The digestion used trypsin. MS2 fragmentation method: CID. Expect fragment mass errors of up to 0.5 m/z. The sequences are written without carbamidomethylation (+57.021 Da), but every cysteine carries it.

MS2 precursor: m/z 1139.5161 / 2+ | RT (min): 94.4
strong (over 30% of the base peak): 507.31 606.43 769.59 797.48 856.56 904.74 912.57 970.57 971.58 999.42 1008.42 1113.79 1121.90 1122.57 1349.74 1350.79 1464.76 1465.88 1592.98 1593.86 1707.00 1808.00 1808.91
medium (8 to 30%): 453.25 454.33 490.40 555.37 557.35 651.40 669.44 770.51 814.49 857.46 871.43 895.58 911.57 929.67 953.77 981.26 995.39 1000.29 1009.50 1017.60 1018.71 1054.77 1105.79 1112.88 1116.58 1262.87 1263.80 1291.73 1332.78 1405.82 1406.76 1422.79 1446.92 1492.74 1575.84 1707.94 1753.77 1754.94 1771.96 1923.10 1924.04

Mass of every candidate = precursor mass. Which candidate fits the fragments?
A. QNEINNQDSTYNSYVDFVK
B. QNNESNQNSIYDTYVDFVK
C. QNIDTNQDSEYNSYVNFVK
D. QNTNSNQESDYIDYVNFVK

Option C.

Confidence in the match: near certain
Ions assigned: b4-H2O (453.25), y4-NH3 (490.40), y4 (507.31), b5-NH3 (555.37), y5 (606.43), b6-NH3 (669.44), y6 (769.59), y6 M+1 (770.51), b7 (814.49), y7 (856.56), y7 M+1 (857.46), y15-H2O++ (895.58), y15++ (904.74), b8-H2O (911.57), b8 (929.67), y8 (970.57), y8 M+1 (971.58), y9-NH3 (1116.58), y10 (1262.87), y11-NH3 (1332.78), y11 (1349.74), y11 M+1 (1350.79), b12 (1422.79), y12 (1464.76), y12 M+1 (1465.88), b13-NH3 (1492.74), y13-NH3 (1575.84), y13 (1592.98), y13 M+1 (1593.86), y14 (1707.00), y14 M+1 (1707.94), b15-H2O (1753.77), b15 (1771.96), y15 (1808.00), y15 M+1 (1808.91), y16 (1923.10), y16 M+1 (1924.04)